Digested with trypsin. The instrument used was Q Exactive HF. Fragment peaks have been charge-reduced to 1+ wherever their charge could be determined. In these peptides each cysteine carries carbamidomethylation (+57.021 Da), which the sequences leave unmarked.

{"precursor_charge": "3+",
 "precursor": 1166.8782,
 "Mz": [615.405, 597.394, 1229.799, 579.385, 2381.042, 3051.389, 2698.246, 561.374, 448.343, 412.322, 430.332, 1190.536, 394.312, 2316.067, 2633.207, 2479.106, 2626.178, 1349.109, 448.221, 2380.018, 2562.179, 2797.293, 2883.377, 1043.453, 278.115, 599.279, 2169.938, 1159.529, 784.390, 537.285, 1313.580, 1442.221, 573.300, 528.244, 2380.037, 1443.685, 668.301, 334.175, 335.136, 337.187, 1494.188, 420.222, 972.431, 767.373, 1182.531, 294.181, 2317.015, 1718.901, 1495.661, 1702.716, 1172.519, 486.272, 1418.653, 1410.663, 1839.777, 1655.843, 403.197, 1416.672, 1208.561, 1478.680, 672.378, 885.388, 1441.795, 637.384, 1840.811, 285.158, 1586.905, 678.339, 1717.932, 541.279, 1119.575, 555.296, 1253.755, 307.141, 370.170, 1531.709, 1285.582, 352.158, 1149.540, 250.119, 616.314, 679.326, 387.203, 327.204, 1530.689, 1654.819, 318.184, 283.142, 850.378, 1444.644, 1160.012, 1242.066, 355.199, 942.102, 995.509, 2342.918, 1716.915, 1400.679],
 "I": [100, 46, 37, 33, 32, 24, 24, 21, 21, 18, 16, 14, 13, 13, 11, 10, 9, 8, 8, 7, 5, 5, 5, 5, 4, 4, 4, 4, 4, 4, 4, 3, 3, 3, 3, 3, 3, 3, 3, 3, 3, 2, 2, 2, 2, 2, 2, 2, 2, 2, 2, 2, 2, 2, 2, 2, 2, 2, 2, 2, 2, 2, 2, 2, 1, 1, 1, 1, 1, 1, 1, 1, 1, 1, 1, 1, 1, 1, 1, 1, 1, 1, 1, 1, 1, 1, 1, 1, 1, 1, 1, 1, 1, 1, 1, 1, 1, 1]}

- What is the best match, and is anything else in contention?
  IGYNPASVAFVPISGWHGDNMLEASSNM(ox)GWFK (high, 99%)

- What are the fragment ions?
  [(3051.389, "y28"), (1190.536, "y21++"), (2633.207, "y24-CH4SO"), (2479.106, "y22"), (2626.178, "y23"), (1349.109, "y24++"), (448.221, "b4"), (2562.179, "y23-CH4SO"), (2797.293, "b27-H2O"), (2883.377, "y26"), (1043.453, "y9"), (599.279, "b6-NH3"), (2169.938, "y19"), (784.390, "b8-H2O"), (537.285, "y4"), (1313.580, "y23++"), (573.300, "int. PASVAF"), (528.244, "b5-NH3"), (2380.037, "y21"), (334.175, "b3"), (335.136, "int. GYN"), (420.222, "a4"), (972.431, "y8"), (294.181, "y2"), (1702.716, "y15"), (1172.519, "y10"), (1839.777, "y16"), (885.388, "y7"), (678.339, "int. PISGWH"), (541.279, "int. PISGW"), (1119.575, "b11"), (370.170, "int. NPAS"), (1285.582, "y11"), (616.314, "b6"), (1530.689, "y13"), (355.199, "int. PASV")]

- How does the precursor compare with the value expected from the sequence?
  The calculated m/z is 1166.8797, so the error is -1.3 ppm.

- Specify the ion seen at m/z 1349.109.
  The annotation at m/z 1349.109 is y24++, which stands for the last 24 residues (AFVPISGWHGDNMLEASSNMGWFK), charge 2+.

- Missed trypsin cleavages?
  No.

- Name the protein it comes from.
  Elongation factor 1-alpha (eef1a, Q92005), residues 181 to 212.